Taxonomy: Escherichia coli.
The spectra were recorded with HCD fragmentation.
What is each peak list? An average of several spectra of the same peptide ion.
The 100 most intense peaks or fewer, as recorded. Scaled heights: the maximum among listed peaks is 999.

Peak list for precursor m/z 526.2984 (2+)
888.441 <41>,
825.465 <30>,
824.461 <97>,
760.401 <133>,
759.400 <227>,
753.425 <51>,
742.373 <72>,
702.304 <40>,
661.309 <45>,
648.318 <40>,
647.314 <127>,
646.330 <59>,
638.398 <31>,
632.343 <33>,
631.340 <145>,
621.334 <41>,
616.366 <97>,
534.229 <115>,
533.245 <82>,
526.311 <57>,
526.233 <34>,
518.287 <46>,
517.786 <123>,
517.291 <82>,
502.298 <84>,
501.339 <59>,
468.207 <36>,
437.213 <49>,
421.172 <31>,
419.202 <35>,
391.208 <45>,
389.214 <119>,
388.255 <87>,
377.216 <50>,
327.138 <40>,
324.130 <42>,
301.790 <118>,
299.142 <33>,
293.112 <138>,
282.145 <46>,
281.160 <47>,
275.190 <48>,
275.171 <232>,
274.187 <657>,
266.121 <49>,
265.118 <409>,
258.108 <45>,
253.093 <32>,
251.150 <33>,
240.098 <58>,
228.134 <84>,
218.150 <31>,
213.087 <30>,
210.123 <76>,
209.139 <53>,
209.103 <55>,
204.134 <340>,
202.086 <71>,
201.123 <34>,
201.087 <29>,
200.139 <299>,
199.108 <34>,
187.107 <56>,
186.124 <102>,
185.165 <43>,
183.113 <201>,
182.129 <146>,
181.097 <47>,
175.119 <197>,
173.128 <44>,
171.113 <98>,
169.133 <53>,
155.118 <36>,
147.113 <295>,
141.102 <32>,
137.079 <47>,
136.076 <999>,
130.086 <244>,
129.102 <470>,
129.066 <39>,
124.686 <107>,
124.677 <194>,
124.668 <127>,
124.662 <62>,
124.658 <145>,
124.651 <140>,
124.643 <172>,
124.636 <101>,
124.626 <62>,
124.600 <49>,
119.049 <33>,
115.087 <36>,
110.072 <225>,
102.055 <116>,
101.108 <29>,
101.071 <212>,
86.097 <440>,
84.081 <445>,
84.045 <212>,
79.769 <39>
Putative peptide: QVAHDLLAGK
ID confidence: firm
PTMs: none
Formula: C46H78N14O14
Monoisotopic mass: 1050.5822 Da
Cleavages seen: 8 of 9
Organism: Escherichia coli
Residues whose order the peaks leave open: Q1-V2
What each peak is:
y1-H2O: 129.10
K-NH3 immonium: 84.08
L/I immonium: 86.10
y2: 204.13
a2: 200.14
y1: 147.11
y1-NH3: 130.09
y3: 275.17
H immonium: 110.07
Q-NH3 immonium: 84.05
a1: 101.07
b6-NH3: 647.31
prec-NH3 2+: 517.79
b7 2+: 389.21
b5-NH3: 534.23
y2-H2O: 186.12
y6: 616.37
y8: 824.46
y4: 388.26
b2: 228.13
prec-H2O 2+: 517.29
b5-H2O: 533.25
b2-H2O: 210.12
b6-H2O: 646.33
y5: 501.34
y2-NH3: 187.11
y7: 753.43
y7 2+: 377.22
int(AHDL): 437.21
b3-H2O: 281.16
b3-NH3: 282.15
prec-NH3 2+ iso1: 518.29
int(AHD): 324.13
b6-NH3 iso1: 648.32
b4-NH3: 419.20
y8 iso1: 825.47
K immonium: 101.11